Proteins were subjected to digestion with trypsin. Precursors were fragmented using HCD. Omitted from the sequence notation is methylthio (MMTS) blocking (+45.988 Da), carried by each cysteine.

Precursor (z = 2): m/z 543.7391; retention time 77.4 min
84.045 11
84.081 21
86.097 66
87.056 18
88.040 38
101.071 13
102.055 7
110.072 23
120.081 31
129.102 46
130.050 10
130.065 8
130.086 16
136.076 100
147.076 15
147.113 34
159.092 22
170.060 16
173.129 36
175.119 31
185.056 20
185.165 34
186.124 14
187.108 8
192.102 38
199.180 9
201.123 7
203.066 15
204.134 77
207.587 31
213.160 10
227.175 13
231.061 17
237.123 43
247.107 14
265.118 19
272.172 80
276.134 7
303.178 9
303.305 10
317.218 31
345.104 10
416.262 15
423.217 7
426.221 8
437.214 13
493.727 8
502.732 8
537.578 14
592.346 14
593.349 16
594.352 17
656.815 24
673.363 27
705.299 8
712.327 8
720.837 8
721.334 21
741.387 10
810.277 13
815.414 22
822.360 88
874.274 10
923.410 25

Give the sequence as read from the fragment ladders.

The precursor appears at m/z 543.7391 with charge 2+; its neutral mass is 1085.464 Da.

We read the y series from the C-terminus, starting from water plus a proton (19.018):
y1 175.119: +156.101 = R
y2 303.178: +128.059 = Q
y3 416.262: +113.084 = L/I
y5 673.363: +257.101 = a gap that may be A + W, or E + Q (this step gives no order)
y6 822.360: +148.997 = C(+45.99)
y7 923.410: +101.050 = T
Gap between the last y ion and the whole peptide (MH+): 163.06 = Y

That gives YTC{257.101}LQR; these steps do not settle the rest. Read L as L or I.

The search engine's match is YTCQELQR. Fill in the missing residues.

257.101: QE, 257.101 by calculation
Its calculated mass is 1085.463 Da, and the precursor gives 1085.464.

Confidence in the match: 99%
Marked peaks: 84.045 [imm. E-H2O] | 86.097 [imm. L/I] | 101.071 [imm. Q] | 102.055 [imm. E] | 136.076 [imm. Y] | 175.119 [y1] | 237.123 [a2] | 247.107 [b2-H2O] | 265.118 [b2] | 303.178 [y2] | 416.262 [y3] | 673.363 [y5] | 822.360 [y6] | 923.410 [y7]